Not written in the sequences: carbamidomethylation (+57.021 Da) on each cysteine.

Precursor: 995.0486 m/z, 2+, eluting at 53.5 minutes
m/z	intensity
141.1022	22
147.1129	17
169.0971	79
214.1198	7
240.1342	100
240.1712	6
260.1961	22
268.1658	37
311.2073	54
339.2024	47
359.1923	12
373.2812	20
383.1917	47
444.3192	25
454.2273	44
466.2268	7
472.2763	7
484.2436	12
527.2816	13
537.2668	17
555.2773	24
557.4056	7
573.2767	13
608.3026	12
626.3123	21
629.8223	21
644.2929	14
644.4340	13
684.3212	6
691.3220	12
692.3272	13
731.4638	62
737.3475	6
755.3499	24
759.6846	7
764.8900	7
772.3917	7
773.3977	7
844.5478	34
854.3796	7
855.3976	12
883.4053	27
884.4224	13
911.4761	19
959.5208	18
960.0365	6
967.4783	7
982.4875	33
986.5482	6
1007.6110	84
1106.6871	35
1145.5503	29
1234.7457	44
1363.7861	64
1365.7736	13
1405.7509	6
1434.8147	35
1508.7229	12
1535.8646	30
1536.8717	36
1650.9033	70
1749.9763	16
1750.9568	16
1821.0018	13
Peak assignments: a2 at 141.1022, y1 at 147.1129, b2 at 169.0971, b3 at 240.1342, y2 at 260.1961, internal PAV at 268.1658, a4 at 311.2073, b4 at 339.2024, internal SSLA at 359.1923, y3 at 373.2812, internal PAVD at 383.1917, y4 at 444.3192, b5 at 454.2273, internal PAVDT at 484.2436, a6 at 527.2816, b6-H2O at 537.2668, b6 at 555.2773, y5 at 557.4056, b7-H2O at 608.3026, b7 at 626.3123, y6 at 644.4340, y7 at 731.4638, b8-H2O at 737.3475, b8 at 755.3499, y8 at 844.5478, b9 at 883.4053, y18^2 at 959.5208, b10 at 982.4875, precursor-NH3^2 at 986.5482, y9 at 1007.6110, y10 at 1106.6871, b11 at 1145.5503, y11 at 1234.7457, y12 at 1363.7861, y13 at 1434.8147, y14 at 1535.8646, y14 13C at 1536.8717, y15 at 1650.9033, y16 at 1749.9763, y17 at 1821.0018
Proposed peptides:
#1 APAVDTAEQVYISSLALLK	99%
Precursor error: -0.2 ppm
Explained intensity: 84%
Cleavages seen: 18 of 18
Protein's organism: Homo sapiens
Observed mass: 1988.083 Da

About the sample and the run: The sample originates from Homo sapiens. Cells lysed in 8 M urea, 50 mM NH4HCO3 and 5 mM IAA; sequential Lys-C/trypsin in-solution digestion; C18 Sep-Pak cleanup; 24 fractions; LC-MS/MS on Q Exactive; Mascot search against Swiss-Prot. The sample: run type: fraction series; strain: MHCC97H; material: cells; health: hepatocellular carcinoma; method: Q Exactive, data-dependent LC-MS/MS; fraction: fraction 14. Ion dissociation was performed by HCD.